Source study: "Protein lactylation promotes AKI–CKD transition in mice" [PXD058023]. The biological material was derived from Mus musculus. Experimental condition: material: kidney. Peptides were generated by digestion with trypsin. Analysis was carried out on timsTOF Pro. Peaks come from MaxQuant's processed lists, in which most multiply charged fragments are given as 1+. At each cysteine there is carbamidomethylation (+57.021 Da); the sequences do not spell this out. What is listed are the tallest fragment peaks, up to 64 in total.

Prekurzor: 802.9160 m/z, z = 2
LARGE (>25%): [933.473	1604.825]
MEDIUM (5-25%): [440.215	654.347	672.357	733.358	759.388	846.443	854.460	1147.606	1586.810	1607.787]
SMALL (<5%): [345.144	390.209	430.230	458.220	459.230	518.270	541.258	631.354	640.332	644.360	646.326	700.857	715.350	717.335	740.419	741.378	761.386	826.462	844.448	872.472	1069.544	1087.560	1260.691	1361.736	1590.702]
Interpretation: GGETIK[hydroxyisobutyryl]SISQQSGAR
Reliability: 0.90
Runners-up: none close
Mods: hydroxyisobutyrylation on K6; Elemental formula: C65H113N21O26; Theoretical neutral mass: 1603.8166 Da; Precursor mass error: +0.6 ppm; Share of listed intensity explained: 84%; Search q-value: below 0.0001; Protein's organism: Mus musculus; Precursor neutral mass: 1603.817 Da
Fragment matches:
345.144	b4
390.209	y4
430.230	a5
440.215	b5-H2O
458.220	b5
518.270	y5
644.360	a6
646.326	y6
654.347	b6-H2O
672.357	b6
715.350	y7-H2O
733.358	y7
741.378	b7-H2O
759.388	b7
846.443	y8
854.460	b8-H2O
872.472	b8
933.473	y9
1069.544	b10-H2O
1087.560	b10
1147.606	y10
1260.691	y11
1361.736	y12
1604.825	prec